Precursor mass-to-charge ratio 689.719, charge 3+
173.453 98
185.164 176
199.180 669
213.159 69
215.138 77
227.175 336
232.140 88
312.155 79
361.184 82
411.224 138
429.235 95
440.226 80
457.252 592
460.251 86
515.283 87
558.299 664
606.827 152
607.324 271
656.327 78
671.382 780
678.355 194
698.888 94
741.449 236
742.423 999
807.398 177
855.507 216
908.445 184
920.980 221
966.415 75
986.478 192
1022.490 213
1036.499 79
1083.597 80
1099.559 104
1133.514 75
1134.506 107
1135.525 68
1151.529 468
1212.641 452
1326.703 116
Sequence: ILSGKLEPTSGEIAITPGQR, probability 90%
Calculated mass: 2066.1372 Da
Intensity explained: 61%
Cleavages seen: 8 of 19
Taxon: [Clostridium] asparagiforme
Precursor neutral mass: 2066.135 Da
Residues whose order the peaks leave open: S3-E7, P8-G11, P17-R20
Fragment ions:
173.453 98 ?
185.164 176 ?
199.180 669 a2
213.159 69 ?
215.138 77 int IT
227.175 336 b2
232.140 88 ?
312.155 79 ?
361.184 82 ?
411.224 138 ?
429.235 95 ?
440.226 80 y4-NH3
457.252 592 y4
460.251 86 ?
515.283 87 ?
558.299 664 y5
606.827 152 b12^2
607.324 271 ?
656.327 78 ?
671.382 780 y6
678.355 194 ?
698.888 94 b14^2
741.449 236 b7
742.423 999 y7
807.398 177 ?
855.507 216 y8
908.445 184 ?
920.980 221 ?
966.415 75 ?
986.478 192 ?
1022.490 213 ?
1036.499 79 ?
1083.597 80 b11
1099.559 104 ?
1133.514 75 ?
1134.506 107 ?
1135.525 68 ?
1151.529 468 ?
1212.641 452 b12
1326.703 116 y13

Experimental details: The protease here was trypsin. The experiment used Orbitrap Fusion as its mass spectrometer.